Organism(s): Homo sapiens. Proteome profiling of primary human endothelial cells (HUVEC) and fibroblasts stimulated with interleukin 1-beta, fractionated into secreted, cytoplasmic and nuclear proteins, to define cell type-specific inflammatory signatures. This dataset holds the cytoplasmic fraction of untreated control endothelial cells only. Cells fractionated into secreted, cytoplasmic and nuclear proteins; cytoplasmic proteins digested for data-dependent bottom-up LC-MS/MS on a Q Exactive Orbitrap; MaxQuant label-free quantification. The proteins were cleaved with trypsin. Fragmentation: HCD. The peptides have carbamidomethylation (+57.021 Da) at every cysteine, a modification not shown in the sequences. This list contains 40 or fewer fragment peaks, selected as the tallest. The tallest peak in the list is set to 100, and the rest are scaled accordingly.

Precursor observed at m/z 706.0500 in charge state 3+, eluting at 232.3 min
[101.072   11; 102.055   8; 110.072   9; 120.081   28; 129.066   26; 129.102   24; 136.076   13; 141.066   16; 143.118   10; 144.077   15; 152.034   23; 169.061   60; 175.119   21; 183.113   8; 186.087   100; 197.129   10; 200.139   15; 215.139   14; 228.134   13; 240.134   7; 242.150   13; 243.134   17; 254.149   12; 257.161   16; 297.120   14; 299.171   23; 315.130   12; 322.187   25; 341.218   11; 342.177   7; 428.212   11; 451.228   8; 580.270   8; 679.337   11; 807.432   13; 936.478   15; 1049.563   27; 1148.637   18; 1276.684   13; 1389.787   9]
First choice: GQLEAN(deam)LLQVLEKVEEFR (prob. 0.85) / GQLEANLLQVLEKVEEFR with an M+1 precursor (prob. 0.15)
Either deamidation, or the instrument picked a heavier isotope.
Monoisotopic mass: 2115.1212 Da
Precursor error: +3.3 ppm
Intensity explained: 69%
Backbone bonds with an ion: 14 of 17
Taxon: Homo sapiens
Neutral mass: 2115.128 Da
Stretches of unproven order: G1-Q2, A5-L7
What each peak is for the first candidate: y1 = 175.119, y2 = 322.187, y3 = 451.228, y4 = 580.270, y5 = 679.337, y6 = 807.432, y7 = 936.478, y8 = 1049.563, y9 = 1148.637, y10 = 1276.684, y11 = 1389.787, b2 = 186.087, b3 = 299.171, b4 = 428.212, b2-17 = 169.061, int. QV-28 = 200.139, int. LE-28 = 215.139, int. QV = 228.134, int. QL = 242.150, int. LE = 243.134, int. LQV = 341.218, Imm-Q = 101.072, Imm-E = 102.055, Imm-F = 120.081